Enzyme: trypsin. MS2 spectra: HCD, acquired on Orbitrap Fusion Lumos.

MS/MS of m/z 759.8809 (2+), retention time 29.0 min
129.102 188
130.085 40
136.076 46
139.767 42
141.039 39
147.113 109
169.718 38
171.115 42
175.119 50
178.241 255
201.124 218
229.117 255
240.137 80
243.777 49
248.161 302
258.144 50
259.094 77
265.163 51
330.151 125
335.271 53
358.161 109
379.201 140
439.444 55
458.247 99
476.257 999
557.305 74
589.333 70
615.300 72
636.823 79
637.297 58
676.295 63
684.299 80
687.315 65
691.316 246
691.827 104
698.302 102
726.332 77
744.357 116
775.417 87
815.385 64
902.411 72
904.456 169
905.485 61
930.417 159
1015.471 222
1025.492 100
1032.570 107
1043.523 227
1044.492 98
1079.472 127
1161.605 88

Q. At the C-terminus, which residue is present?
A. It is lysine (K).

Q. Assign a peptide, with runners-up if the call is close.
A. VEEEKEWIPMTK
Confidence: 0.99

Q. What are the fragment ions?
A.
y1-H2O+	129.102
y1-NH3+	130.085
y1+	147.113
a2+	201.124
b2+	229.117
internal-EK-H2O	240.137
y2+	248.161
internal-EK	258.144
internal-EE	259.094
internal-PMT	330.151
b3+	358.161
y3+	379.201
y4-H2O+	458.247
y4+	476.257
internal-KEWI	557.305
y5+	589.333
b5+	615.300
y10-H2O++	636.823
b6-H2O+	726.332
y6+	775.417
y7+	904.456
b7+	930.417
b8-H2O+	1025.492
y8+	1032.570
b8+	1043.523
y9+	1161.605

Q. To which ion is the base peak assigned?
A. Peak m/z 476.257 -> y4+: the last 4 residues (PMTK), charge 1+.

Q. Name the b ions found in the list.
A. b2, b3, b5, b7 and b8.